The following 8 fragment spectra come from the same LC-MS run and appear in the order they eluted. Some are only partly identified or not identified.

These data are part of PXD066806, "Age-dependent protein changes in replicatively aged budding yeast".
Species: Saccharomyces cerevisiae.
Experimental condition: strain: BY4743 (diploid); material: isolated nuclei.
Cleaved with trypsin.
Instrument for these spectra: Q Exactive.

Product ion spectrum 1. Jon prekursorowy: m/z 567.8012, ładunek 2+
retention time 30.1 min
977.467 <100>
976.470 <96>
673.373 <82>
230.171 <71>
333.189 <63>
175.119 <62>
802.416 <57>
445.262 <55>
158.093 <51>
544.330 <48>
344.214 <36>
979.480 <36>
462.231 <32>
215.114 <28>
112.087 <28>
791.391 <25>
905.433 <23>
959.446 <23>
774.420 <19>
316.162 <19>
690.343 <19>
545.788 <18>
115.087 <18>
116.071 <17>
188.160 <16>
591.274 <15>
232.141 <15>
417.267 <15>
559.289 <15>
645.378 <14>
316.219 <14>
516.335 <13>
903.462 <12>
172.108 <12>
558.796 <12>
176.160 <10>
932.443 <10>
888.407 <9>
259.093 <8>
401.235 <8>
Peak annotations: 175.119 = y1, 232.141 = y2, 333.189 = y3, 462.231 = y4, 591.274 = y5, 690.343 = y6, 791.391 = y7, 344.214 = b1, 445.262 = b2, 544.330 = b3, 673.373 = b4, 802.416 = b5, 903.462 = b6, 158.093 = y1-NH3, 215.114 = y2-NH3, 316.162 = y3-NH3, 316.219 = a1, 417.267 = a2, 516.335 = a3, 645.378 = a4, 774.420 = a5, 558.796 = precursor-H2O²⁺, 559.289 = precursor-NH3²⁺, 259.093 = internal EE, 112.087 = imm R-NH3, 230.171 = tag ion
Rank 1: (+229.16)-NTVEETGR
Assignment confidence: confident
Close rivals: none
Molecular formula: C43[13C]4H80N13[15N]O18; Calculated mass: 1133.5880 Da; Mass error: -0.1 ppm

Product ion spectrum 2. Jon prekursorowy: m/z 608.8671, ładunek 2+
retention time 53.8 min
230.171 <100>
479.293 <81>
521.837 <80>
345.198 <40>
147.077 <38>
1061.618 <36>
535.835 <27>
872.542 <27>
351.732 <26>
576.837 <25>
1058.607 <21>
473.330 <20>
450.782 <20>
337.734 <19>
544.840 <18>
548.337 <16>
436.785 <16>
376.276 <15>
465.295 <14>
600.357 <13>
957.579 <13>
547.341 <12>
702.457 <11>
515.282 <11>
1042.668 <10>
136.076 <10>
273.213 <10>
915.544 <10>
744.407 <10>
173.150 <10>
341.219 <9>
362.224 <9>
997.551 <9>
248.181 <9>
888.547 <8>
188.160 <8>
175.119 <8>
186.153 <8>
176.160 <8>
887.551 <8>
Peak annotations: no ion series assigned
Rank 1: no peptide assigned

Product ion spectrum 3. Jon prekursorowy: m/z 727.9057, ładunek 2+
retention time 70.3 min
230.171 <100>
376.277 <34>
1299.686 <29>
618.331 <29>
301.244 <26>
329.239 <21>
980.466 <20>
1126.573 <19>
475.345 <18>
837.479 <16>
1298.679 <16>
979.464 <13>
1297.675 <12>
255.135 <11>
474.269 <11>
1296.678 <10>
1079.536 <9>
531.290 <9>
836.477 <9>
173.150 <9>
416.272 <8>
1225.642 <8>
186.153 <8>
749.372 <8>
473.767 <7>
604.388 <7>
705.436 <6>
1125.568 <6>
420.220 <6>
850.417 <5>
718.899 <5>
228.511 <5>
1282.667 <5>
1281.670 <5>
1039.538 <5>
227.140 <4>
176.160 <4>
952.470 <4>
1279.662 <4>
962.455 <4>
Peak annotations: 376.277 = y1, 475.345 = y2, 604.388 = y3, 705.436 = y4, 836.477 = y5, 1125.568 = y8, 329.239 = b1, 416.272 = b2, 618.331 = b4, 749.372 = b5, 850.417 = b6, 979.464 = b7, 301.244 = a1, 230.171 = tag ion, 837.479 = y5+i, 980.466 = b7+i, 1126.573 = y8+i
Rank 1: (+229.16)-VSSDMTEVK(+229.16) picked at isotope +1
Assignment confidence: confident
Close rivals: none
Molecular formula: C56[13C]8H110N12[15N]2O21S; Calculated mass: 1452.7900 Da

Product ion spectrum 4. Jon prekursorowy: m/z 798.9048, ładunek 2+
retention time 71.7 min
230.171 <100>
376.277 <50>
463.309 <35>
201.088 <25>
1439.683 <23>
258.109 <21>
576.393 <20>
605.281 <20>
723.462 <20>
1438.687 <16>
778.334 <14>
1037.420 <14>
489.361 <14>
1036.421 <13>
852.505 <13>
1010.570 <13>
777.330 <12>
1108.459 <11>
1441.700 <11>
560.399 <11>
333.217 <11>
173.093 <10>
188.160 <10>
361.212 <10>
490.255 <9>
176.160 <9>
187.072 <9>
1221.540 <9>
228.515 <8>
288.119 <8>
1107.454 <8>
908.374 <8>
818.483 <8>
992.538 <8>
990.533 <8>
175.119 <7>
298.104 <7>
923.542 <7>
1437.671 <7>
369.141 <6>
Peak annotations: 376.277 = y1, 489.361 = y2, 560.399 = y3, 818.483 = y5, 990.533 = y7, 361.212 = b1, 490.255 = b2, 605.281 = b3, 777.330 = b5, 333.217 = a1, 230.171 = tag ion, 778.334 = b5+i
Rank 1: (+229.16)-MEDGDEEALK(+229.16) picked at isotope +2
Assignment confidence: confident
Close rivals: none
Molecular formula: C61[13C]8H113N13[15N]2O25S; Calculated mass: 1593.7962 Da

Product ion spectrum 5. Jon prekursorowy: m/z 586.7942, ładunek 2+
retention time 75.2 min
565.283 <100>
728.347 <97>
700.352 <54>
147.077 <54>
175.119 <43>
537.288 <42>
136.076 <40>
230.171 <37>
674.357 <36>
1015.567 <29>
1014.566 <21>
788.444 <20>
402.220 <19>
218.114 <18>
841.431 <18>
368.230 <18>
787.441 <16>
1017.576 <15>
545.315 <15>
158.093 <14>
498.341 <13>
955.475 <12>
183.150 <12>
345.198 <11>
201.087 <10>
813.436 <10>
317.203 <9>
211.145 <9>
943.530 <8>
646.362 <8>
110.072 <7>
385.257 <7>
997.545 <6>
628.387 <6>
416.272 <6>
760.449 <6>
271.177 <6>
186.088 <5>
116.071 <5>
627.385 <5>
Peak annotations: 147.077 = y1, 218.114 = y2, 345.198 = b1, 402.220 = b2, 565.283 = b3, 728.347 = b4, 841.431 = b5, 955.475 = b6, 201.087 = y2-NH3, 317.203 = a1, 537.288 = a3, 700.352 = a4, 813.436 = a5, 158.093 = internal NA-CO, 186.088 = internal NA, 136.076 = imm Y, 230.171 = tag ion
Rank 1: (+229.16)-DGYYINAQ
Assignment confidence: confident
Close rivals: none
Molecular formula: C50[13C]4H78N11[15N]O17; Calculated mass: 1171.5712 Da; Mass error: +2.2 ppm

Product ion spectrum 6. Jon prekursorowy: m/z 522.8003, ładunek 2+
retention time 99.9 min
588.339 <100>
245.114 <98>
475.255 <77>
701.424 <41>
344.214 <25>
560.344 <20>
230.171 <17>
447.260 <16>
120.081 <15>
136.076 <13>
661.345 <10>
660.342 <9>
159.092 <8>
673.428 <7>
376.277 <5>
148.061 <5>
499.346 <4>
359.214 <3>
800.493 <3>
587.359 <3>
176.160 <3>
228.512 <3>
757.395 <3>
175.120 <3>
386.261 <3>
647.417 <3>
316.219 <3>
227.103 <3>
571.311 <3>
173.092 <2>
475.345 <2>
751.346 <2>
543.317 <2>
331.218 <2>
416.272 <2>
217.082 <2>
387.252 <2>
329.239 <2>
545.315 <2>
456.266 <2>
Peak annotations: 148.061 = y1, 245.114 = y2, 344.214 = b1, 475.255 = b2, 588.339 = b3, 701.424 = b4, 800.493 = b5, 227.103 = y2-H2O, 571.311 = b3-NH3, 316.219 = a1, 447.260 = a2, 560.344 = a3, 673.428 = a4, 230.171 = tag ion
Rank 1: (+229.16)-NMIIVPE
Assignment confidence: confident
Close rivals: none
Molecular formula: C44[13C]4H82N9[15N]O13S; Calculated mass: 1043.5888 Da; Mass error: -2.6 ppm

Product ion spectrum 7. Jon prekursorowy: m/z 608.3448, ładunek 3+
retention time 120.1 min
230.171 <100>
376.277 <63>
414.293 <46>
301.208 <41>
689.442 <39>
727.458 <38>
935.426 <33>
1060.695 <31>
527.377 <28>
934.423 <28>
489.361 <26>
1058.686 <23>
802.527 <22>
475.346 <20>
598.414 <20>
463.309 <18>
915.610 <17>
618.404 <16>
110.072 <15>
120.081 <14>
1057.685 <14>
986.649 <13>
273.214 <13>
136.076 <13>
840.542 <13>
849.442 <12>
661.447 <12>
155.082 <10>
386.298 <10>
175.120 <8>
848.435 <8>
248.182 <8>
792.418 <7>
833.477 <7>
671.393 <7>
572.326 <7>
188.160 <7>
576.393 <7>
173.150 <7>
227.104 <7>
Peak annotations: 376.277 = y1, 475.346 = y2, 661.447 = y4, 934.423 = b6, 230.171 = tag ion, 935.426 = b6+i
Rank 1: (+229.16)-ETTEEDIISVVK(+229.16) picked at isotope +2
Assignment confidence: possible
Close rivals: none

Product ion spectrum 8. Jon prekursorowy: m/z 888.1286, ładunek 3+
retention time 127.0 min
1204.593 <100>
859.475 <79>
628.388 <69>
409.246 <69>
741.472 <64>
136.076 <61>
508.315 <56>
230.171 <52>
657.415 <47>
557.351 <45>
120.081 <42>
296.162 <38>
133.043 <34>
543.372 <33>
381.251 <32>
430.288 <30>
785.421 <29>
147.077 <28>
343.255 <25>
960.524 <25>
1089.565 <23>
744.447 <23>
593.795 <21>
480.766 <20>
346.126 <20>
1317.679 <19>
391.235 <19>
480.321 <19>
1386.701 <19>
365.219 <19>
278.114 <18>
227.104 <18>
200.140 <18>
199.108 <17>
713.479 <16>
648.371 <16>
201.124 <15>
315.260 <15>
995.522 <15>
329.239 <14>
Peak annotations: 343.255 = b1, 430.288 = b2, 543.372 = b3, 657.415 = b4, 744.447 = b5, 859.475 = b6, 960.524 = b7, 1089.565 = b8, 1204.593 = b9, 1317.679 = b10, 315.260 = a1, 296.162 = internal PPT, 346.126 = internal DTE, 409.246 = internal PPTI, 508.315 = internal PPTIV, 133.043 = imm C(cam), 136.076 = imm Y, 230.171 = tag ion
Rank 1: (+229.16)-ISINSDTEDLC(+57.02)LVPPTIVYNIG
Assignment confidence: probable
Close rivals: none
Molecular formula: C115[13C]4H193N26[15N]O39S; Calculated mass: 2661.3774 Da; Mass error: -5.0 ppm